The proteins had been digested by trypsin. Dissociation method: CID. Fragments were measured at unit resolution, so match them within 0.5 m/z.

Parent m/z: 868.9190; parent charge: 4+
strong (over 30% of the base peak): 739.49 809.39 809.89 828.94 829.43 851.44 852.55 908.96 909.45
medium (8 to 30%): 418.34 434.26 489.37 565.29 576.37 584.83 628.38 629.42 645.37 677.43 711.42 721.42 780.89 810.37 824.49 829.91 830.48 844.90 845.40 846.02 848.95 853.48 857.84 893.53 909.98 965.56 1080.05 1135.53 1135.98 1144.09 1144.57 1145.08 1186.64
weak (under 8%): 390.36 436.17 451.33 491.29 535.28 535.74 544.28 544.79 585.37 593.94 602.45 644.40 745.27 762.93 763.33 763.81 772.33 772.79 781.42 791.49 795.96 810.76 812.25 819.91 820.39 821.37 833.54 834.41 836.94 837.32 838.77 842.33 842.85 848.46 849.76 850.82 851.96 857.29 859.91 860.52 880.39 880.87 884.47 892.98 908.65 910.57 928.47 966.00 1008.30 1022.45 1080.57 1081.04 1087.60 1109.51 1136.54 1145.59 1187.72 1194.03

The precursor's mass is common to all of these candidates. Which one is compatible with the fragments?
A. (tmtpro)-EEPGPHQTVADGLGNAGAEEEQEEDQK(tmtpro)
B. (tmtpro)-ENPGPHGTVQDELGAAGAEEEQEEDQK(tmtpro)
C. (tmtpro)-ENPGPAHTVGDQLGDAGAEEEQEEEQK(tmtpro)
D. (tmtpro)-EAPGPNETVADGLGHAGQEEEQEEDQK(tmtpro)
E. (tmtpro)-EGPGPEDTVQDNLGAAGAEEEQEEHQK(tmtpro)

E, which is (tmtpro)-EGPGPEDTVQDNLGAAGAEEEQEEHQK(tmtpro). Count of matched b and y ions: 4 for A, 6 for B, 5 for C, 8 for D and 22 for E.

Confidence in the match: confident
Annotated peaks: b1+ 434.26 | y1+ 451.33 | b2+ 491.29 | b4+ 645.37 | y10++ 780.89 | y11++ 809.89 | b13++ 828.94 | y12++ 844.90 | y4+ 845.40 | b14++ 857.84 | y14++ 908.96 | y15++ 965.56 | y17++ 1080.05 | b8+ 1087.60 | y18++ 1144.09 | b9+ 1186.64 | b9+ isotope 1187.72